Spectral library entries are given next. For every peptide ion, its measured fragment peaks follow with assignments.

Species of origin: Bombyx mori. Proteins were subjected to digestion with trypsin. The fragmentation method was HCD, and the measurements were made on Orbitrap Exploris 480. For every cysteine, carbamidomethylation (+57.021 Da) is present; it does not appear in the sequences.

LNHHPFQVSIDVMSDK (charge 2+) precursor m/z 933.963
1365.6766 : 1000 <y12>
365.1943 : 541 <b3>
474.2584 : 462 <a4>
502.2536 : 451 <b4>
644.8278 : 254 <b11(2+)>
349.1727 : 219 <y3>
480.2136 : 190 <y4>
579.2814 : 168 <y5>
894.4269 : 158 <y8>
694.3129 : 146 <y6>
275.1262 : 142 <internal-HH>
457.2323 : 135
742.8649 : 119 <y13-18(2+)>
1288.6418 : 117 <b11>
262.1402 : 115 <y2>
787.3989 : 111
1502.7401 : 100 <y13>
925.4521 : 96 <p-17(2+)>
373.1877 : 93 <internal-PFQ>
751.8719 : 88 <y13(2+)>
247.1308 : 87 <internal-HH-28>
347.1839 : 85 <b3-18>
1268.6252 : 81 <y11>
1387.7181 : 78 <b12>
472.2560 : 77 <internal-PFQV>
973.5145 : 77
258.0984 : 75
820.4035 : 72 <y14(2+)>
417.1631 : 69
993.5001 : 68 <y9>
485.2280 : 68 <b4-17>
874.4326 : 68 <b7>
886.4683 : 62
916.4479 : 61
1121.5579 : 57 <y10>
1518.7548 : 56 <b13>
269.1363 : 55
1347.6619 : 53 <y12-18>
807.3937 : 53 <y7>
1484.7328 : 49 <y13-18>
235.1192 : 48 <internal-HP>
151.7455 : 44
280.1053 : 44
530.7704 : 41 <b9(2+)>
630.3975 : 41
277.1557 : 41
487.2541 : 41 <b8(2+)>
348.1654 : 39 <b3-17>
559.2851 : 37 <internal-PFQVS>
868.4424 : 35
1104.5447 : 35
249.1602 : 34
746.3735 : 33 <b6>
521.7640 : 31 <b9-18(2+)>
870.4493 : 31
636.3165 : 30 <b11-17(2+)>
320.1735 : 30
1219.5726 : 29
484.2442 : 29 <b4-18>
1017.5052 : 29
1720.8167 : 28 <b15>
252.1096 : 28 <internal-NH>
415.2190 : 27 <internal-VSID>
654.3607 : 26
Confidence: very strong, 99%

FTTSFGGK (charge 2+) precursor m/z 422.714
136.0760 : 1000
120.0811 : 949 <immonium F>
147.1132 : 794 <y1>
129.1026 : 527 <y1-18>
130.0867 : 504 <y1-17>
260.1979 : 265
176.1073 : 234
680.3392 : 232
596.3047 : 213 <y6>
175.0540 : 206
395.2049 : 189
175.1197 : 185
221.1290 : 180 <a2>
641.3413 : 157
261.1591 : 148 <y3>
177.0497 : 146
640.3391 : 140
380.1468 : 130
697.3562 : 126 <y7>
495.2586 : 124 <y5>
217.0823 : 122
181.0607 : 119
408.2224 : 117 <y4>
420.1266 : 113
554.3143 : 107
639.3391 : 107
143.1178 : 106
553.3074 : 105
552.3015 : 101
510.2312 : 101
227.0486 : 95
158.0279 : 90
102.0549 : 83
249.1608 : 82
171.0769 : 79
293.1148 : 78
618.3273 : 77
199.0722 : 72
370.1643 : 72
204.1353 : 72 <y2>
140.0170 : 68
403.1126 : 65
193.0977 : 64
623.3180 : 62
199.1815 : 62
153.0664 : 62
331.1713 : 61
534.2927 : 61
221.0934 : 60
419.1252 : 60
274.0683 : 60
229.0458 : 59
242.1874 : 58
575.3152 : 58
345.2141 : 58
249.1243 : 58 <b2>
110.0718 : 57
402.1138 : 55
536.3016 : 54
272.0712 : 53
401.1148 : 52
163.0510 : 51
561.2980 : 50
231.1147 : 50 <b2-18>
Confidence: very strong, 99%

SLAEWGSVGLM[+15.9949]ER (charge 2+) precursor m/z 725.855
173.1290 : 1000 <a2>
864.4267 : 909 <y8>
201.1240 : 908 <b2>
800.4293 : 807 <y8-64>
197.1291 : 726
429.2474 : 642
986.5092 : 586 <y9-64>
1050.5076 : 549 <y9>
159.0922 : 521 <immonium W>
621.3060 : 518 <y5>
272.1611 : 482 <b3>
175.1196 : 407 <y1>
185.1653 : 402
201.0881 : 366
1150.5869 : 353
233.1655 : 311
846.4350 : 285
557.3074 : 257 <y5-64>
575.7965 : 243
261.1594 : 240
807.4047 : 229 <y7>
169.1342 : 228
459.2606 : 216
629.8193 : 214
743.4070 : 197 <y7-64>
401.2050 : 192 <b4>
281.0772 : 180
213.0872 : 180
1186.5890 : 178 <y11-64>
1115.5515 : 175 <y10-64>
413.2197 : 169
1179.5509 : 165 <y10>
171.0774 : 158
720.3739 : 158 <y6>
771.4010 : 157
1031.5035 : 155
213.1611 : 152
1250.5909 : 150 <y11>
1175.5613 : 138
1053.5277 : 137
248.1617 : 137
1022.5164 : 137
938.5033 : 130
169.0973 : 125
173.0929 : 124
845.4672 : 120
300.1313 : 119
187.1086 : 117
1037.5176 : 114
514.2760 : 110
185.0932 : 107
315.1310 : 105
822.3973 : 103
232.1408 : 103
937.5036 : 101
231.0954 : 100
575.2914 : 98
185.1303 : 98
790.3540 : 97
789.3605 : 96
642.3322 : 89
215.1388 : 89
283.1419 : 87
1149.6014 : 85
Confidence: very strong, 99%